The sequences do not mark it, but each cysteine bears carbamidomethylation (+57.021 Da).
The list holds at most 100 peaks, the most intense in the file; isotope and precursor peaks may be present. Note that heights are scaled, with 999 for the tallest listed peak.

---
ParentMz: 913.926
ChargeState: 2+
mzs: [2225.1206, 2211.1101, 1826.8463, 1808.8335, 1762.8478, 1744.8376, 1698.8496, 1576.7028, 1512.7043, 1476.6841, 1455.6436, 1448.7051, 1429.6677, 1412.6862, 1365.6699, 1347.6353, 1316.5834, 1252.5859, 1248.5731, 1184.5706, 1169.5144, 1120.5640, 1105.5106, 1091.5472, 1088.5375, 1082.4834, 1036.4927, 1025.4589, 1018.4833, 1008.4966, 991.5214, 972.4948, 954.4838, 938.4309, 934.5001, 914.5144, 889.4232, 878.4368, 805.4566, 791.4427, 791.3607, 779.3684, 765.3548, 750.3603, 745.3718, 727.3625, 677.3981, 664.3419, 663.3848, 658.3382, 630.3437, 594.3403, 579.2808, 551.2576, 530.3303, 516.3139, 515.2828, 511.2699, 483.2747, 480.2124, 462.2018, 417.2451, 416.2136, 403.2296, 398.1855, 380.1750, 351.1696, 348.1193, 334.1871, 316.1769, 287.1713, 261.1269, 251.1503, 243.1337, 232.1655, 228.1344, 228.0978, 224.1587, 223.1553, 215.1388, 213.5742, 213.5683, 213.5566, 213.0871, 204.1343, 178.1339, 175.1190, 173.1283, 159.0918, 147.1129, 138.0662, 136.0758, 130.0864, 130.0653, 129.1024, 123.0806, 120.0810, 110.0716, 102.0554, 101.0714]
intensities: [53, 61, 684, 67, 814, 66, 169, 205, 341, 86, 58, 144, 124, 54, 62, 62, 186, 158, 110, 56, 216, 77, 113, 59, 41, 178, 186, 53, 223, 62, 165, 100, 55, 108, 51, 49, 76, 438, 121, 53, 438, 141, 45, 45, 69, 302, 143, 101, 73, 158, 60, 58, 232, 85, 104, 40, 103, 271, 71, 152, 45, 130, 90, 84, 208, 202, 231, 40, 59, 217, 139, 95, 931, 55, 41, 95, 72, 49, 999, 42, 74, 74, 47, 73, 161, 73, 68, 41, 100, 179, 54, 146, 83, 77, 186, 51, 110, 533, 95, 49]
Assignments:
102.0554,immonium E
110.0716,immonium H
120.0810,immonium F
129.1024,y1-H2O
130.0864,y1-NH3
147.1129,y1
204.1343,y2
213.0871,int. PD
223.1553,a2
224.1587,a2 isotope
251.1503,b2
261.1269,int. IM[Oxidation]
287.1713,y3-CH4SO
334.1871,b3-CH4SO
351.1696,y3
380.1750,b3-H2O
398.1855,b3
416.2136,y4-CH4SO
462.2018,y4-H2O
480.2124,y4
483.2747,a4
511.2699,b4
515.2828,y5-CH4SO
579.2808,y5
594.3403,b5-CH4SO
630.3437,a5
658.3382,b5
727.3625,b6-H2O
745.3718,b6
791.3607,y7
889.4232,b8
938.4309,y8
972.4948,b9-CH4SO
1008.4966,a9
1018.4833,b9-H2O
1025.4589,y9
1036.4927,b9
1082.4834,y10
1105.5106,y11-CH4SO
1169.5144,y11
1184.5706,b11-CH4SO
1248.5731,b11
1252.5859,y12-CH4SO
1316.5834,y12
1347.6353,b12
1365.6699,y13-CH4SO
1412.6862,b13-CH4SO
1429.6677,y13
1476.6841,b13
1512.7043,y14-CH4SO
1576.7028,y14
1826.8463,p
Rank 1: HIM[Oxidation]IFSGSFPDVEM[Oxidation]GK
Assignment confidence: secure, 99%
Matched intensity: 67% | Cleavages seen: 13 of 15 | Observed mass: 1825.837 Da | Residues the ladder does not order: H1-I2, P10-D11

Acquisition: Origin (species): Nicotiana benthamiana. Digestion was done with trypsin. Note that fragments of known charge are reported as if singly charged.